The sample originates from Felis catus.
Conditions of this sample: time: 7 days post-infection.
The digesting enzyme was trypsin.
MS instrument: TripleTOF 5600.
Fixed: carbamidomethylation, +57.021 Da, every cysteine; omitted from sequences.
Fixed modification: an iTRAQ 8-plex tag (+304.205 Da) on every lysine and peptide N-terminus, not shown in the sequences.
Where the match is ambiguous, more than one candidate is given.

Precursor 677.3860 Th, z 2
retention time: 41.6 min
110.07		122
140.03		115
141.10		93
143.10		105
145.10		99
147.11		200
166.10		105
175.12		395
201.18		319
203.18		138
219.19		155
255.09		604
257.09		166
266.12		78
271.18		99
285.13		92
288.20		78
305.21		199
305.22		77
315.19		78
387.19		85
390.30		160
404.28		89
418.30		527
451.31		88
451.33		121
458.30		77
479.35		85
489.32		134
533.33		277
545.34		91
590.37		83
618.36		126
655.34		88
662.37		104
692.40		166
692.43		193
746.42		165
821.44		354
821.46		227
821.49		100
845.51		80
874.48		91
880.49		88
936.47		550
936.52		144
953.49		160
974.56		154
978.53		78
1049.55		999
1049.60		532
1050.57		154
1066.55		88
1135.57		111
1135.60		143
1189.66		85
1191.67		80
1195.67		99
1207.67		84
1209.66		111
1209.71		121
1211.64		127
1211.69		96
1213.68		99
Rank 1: IDEFSGILR
Posterior probability: 99%
Other contenders: n/a
PTMs: only the fixed ones
Theoretical neutral mass: 1352.7607 Da
Error: -2.4 ppm
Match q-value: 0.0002
Protein match: Sacsin molecular chaperone (SACS, A0ABI7Y299)
Taxon: Felis catus
Peak assignments: 175.12 (y1), 288.20 (y2), 458.30 (y4), 545.34 (y5), 692.40 (y6), 821.46 (y7), 936.47 (y8), 418.30 (b1), 533.33 (b2), 662.37 (b3), 953.49 (b6), 271.18 (y2-NH3), 390.30 (a1)